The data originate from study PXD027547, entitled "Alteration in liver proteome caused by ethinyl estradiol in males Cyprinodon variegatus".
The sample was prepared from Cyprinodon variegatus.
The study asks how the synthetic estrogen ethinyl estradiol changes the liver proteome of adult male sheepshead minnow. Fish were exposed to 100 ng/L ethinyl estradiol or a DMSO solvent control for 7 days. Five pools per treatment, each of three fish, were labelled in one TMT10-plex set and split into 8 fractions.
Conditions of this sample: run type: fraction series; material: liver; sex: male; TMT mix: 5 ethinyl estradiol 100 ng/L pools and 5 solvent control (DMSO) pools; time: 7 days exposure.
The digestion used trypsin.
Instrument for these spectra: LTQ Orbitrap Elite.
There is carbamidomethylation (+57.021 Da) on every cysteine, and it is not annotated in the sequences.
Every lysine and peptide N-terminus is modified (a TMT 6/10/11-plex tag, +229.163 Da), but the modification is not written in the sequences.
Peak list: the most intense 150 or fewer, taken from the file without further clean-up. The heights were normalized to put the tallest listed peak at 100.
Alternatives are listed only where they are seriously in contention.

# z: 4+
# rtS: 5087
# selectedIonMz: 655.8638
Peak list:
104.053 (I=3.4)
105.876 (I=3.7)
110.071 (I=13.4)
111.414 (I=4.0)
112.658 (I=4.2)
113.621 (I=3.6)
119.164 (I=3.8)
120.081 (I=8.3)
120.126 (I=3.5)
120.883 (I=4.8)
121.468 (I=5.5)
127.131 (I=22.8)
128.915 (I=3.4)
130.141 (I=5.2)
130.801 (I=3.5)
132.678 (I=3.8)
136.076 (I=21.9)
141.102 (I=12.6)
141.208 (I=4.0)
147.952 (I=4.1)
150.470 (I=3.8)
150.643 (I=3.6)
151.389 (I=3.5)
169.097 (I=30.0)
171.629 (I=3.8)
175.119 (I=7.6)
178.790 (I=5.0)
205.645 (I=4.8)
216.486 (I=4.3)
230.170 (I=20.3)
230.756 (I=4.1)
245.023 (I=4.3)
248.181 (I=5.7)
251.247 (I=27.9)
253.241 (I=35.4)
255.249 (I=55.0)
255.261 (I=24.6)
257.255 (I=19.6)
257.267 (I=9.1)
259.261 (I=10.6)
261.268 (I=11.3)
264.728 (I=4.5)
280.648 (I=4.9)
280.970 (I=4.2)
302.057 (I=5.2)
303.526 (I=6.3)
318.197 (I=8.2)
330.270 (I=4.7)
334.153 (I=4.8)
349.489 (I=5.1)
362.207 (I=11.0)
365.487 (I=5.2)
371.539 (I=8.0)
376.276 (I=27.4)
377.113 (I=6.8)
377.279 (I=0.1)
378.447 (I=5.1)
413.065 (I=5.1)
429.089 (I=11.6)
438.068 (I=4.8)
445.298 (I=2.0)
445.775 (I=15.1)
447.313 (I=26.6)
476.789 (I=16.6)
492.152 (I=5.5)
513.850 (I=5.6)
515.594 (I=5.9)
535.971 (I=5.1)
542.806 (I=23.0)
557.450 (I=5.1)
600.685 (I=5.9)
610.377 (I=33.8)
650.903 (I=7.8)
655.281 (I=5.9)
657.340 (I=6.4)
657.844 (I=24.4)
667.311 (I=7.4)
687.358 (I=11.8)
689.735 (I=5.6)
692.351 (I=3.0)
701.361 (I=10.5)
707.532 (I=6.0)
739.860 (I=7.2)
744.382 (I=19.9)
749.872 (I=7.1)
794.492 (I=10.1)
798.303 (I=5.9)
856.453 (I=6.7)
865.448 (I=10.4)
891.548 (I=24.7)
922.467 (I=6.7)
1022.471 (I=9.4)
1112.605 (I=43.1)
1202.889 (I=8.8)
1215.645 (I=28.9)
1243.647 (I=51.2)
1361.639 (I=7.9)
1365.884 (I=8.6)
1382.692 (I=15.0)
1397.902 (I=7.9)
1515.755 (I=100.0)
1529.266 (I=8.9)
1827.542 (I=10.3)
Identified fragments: 376.28 (y1) | 447.31 (y2) | 610.38 (y3) | 794.49 (y5) | 891.55 (y6) | 476.79 (b4^2) | 318.20 (b4^3) | 1112.61 (b5) | 371.54 (b5^3) | 1243.65 (b6) | 657.84 (b7^2) | 701.36 (b8^2) | 1515.76 (b9) | 865.45 (b11^2) | 692.35 (b8-H2O^2) | 749.87 (b9-NH3^2) | 1215.65 (a6) | 104.05 (immonium M) | 110.07 (immonium H) | 136.08 (immonium Y) | 230.17 (tag ion) | 127.13 (reporter) | 130.14 (reporter) | 377.28 (y1 iso1)
Top hit: KHNNCMASNLTPAIYAK
Conf.: 0.99
Could also be: nothing close
Molecular formula: C106[13C]12H193N28[15N]3O31S2
Explained intensity: 43%
Cleavages seen: 11 of 16
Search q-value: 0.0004
Protein: Creatine kinase U-type, mitochondrial (A0A3Q2DYS4)
Observed mass: 2619.426 Da